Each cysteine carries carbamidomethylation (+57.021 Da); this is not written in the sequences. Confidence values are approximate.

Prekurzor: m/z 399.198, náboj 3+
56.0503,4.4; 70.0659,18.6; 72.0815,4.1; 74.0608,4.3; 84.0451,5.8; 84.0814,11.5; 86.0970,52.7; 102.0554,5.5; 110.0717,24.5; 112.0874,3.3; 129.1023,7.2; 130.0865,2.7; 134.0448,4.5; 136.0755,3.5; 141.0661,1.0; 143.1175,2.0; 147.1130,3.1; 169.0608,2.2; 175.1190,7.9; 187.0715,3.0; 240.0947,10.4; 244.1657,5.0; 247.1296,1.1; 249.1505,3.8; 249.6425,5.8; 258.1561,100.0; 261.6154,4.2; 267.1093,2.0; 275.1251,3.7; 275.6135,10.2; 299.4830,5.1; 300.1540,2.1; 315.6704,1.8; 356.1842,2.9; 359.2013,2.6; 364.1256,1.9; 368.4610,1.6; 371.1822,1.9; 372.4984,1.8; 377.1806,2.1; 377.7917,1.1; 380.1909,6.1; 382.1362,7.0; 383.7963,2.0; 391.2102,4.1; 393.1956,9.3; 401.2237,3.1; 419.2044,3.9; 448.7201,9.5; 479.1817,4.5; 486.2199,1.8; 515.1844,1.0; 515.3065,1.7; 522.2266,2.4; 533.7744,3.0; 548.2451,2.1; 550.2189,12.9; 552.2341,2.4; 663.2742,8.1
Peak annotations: y4^2 (258.1561); imm. L/I (86.0970); imm. H (110.0717); imm. P (70.0659); y7^2 (448.7201); prec-H2O^3 (393.1956); b6-H2O (663.2742); y1 (175.1190); internal HED (382.1362); y6^2 (380.1909); y4-NH3^2 (249.6425); imm. E-H2O (84.0451); a1 (102.0554); y7^3 (299.4830); b4-H2O (419.2044); y4-H2O^2 (249.1505); imm. R-NH3 (112.0874); y3-NH3 (401.2237); b2 (187.0715); y9^2 (533.7744); y9^3 (356.1842); b2-H2O (169.0608); b3 (300.1540); b5-H2O (548.2451); internal HE (267.1093); y6-H2O^2 (371.1822); internal HED-H2O (364.1256); y5^2 (315.6704); y4 (515.3065)
Peptide call: EGLHEDPSRR
Confidence: high, 99%
Runners-up: none close
Modifications: none
Calculated mass: 1194.5741 Da
Explained intensity: 71%
Backbone bonds with an ion: 7 of 9
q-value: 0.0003
Measured neutral mass: 1194.572 Da
Residues whose order the peaks leave open: P7-R9

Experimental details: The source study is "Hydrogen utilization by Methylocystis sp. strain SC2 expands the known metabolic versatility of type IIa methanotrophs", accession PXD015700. The material is from Methylocystis hydrogenophila. The sample: strain: SC2; material: cells. Protein cleavage by trypsin. Data acquired on Q Exactive.